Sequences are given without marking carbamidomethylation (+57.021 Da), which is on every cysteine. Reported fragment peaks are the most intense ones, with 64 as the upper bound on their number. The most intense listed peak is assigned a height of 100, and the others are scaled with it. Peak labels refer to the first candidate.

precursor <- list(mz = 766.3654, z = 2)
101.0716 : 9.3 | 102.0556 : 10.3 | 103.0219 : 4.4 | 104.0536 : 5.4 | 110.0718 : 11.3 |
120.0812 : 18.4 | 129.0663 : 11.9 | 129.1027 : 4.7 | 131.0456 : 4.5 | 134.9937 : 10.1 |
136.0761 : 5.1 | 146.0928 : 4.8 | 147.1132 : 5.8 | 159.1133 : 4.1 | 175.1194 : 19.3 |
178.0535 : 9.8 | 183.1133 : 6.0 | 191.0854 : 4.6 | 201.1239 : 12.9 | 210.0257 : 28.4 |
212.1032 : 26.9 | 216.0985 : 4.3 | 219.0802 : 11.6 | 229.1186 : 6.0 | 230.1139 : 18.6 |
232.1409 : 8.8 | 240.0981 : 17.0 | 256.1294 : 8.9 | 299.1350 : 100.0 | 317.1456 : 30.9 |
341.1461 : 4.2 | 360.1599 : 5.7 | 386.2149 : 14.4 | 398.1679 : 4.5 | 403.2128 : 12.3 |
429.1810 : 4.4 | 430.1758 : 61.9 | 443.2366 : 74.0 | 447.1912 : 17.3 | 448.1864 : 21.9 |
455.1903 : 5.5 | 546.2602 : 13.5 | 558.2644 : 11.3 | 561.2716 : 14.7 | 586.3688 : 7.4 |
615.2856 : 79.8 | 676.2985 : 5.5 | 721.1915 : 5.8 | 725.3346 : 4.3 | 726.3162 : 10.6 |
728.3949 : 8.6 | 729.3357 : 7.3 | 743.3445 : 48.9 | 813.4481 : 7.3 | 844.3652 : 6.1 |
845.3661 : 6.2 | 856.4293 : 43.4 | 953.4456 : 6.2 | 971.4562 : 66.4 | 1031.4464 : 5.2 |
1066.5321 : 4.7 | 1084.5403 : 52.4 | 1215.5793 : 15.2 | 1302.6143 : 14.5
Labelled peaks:
175.1194  y1 +R
232.1409  y2 +G
386.2149  y4 +PG
443.2366  y5 +G
558.2644  y6 +D
615.2856  y7 +G
743.3445  y8 +Q
856.4293  y9 +L
971.4562  y10 +D
1084.5403  y11 +L
1215.5793  y12 +M
1302.6143  y13 +S
131.0456  b1 +[Carbamyl]-S
230.1139  b2 +V
317.1456  b3 +S
448.1864  b4 +M
561.2716  b5 +L
676.2985  b6 +D
725.3346  y8-H2O
726.3162  y8-NH3
953.4456  y10-H2O
1066.5321  y11-H2O
212.1032  b2-H2O
299.1350  b3-H2O
430.1758  b4-H2O
191.0854  SM-CO internal
201.1239  LD-CO internal
219.0802  SM internal
229.1186  LD internal
360.1599  MLD internal
447.1912  SMLD internal
101.0716  imm(Q)
104.0536  imm(M)
Suggested sequence: [Carbamyl]-SVSMLDLQGDGPGGR, high, 99%
Theoretical neutral mass: 1530.7097 Da | Backbone bonds with an ion: 13 of 14 | Protein match: Ras/Rap GTPase-activating protein SynGAP (SYNGAP1, Q96PV0) | Position in protein: 840-854 | Order taken from the database: P12-G13

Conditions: Sample species: Homo sapiens. The sample: strain: U2OS; material: cells; method: Q Exactive HF; fraction: F1. Protein digestion was performed with trypsin. The experiment used HCD for fragmentation.